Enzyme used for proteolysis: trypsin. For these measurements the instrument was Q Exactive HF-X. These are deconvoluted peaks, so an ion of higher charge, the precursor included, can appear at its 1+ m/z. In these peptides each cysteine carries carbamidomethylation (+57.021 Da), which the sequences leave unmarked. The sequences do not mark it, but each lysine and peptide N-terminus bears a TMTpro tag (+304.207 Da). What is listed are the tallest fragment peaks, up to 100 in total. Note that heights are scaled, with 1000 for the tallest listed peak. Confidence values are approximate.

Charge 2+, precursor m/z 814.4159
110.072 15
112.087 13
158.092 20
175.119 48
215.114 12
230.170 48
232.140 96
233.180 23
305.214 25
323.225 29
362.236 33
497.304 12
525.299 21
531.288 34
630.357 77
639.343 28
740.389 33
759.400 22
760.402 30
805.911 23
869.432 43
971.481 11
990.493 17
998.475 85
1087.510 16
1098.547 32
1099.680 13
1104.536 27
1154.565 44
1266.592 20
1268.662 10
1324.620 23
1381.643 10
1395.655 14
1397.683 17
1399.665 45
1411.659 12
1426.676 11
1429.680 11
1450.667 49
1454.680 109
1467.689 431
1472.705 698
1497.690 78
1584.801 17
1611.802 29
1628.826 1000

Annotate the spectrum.
- 175.119: y1 +R
- 232.140: y2 +G
- 531.288: y5 +GLE
- 630.357: y6 +V
- 759.400: y7 +E
- 1266.592: y11
- 362.236: b1 +G
- 525.299: b2 +Y
- 639.343: b3 +N
- 740.389: b4 +T
- 869.432: b5 +E
- 998.475: b6 +E
- 1154.565: b8 +VG
- 158.092: y1-NH3
- 215.114: y2-NH3
- 971.481: y9-H2O
- 497.304: a2
- 112.087: imm. R-NH3
- 305.214: tag ion

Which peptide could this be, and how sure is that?
GYNTEEVGLEGR, firm

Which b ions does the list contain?
b1, b2, b3, b4, b5, b6 and b8.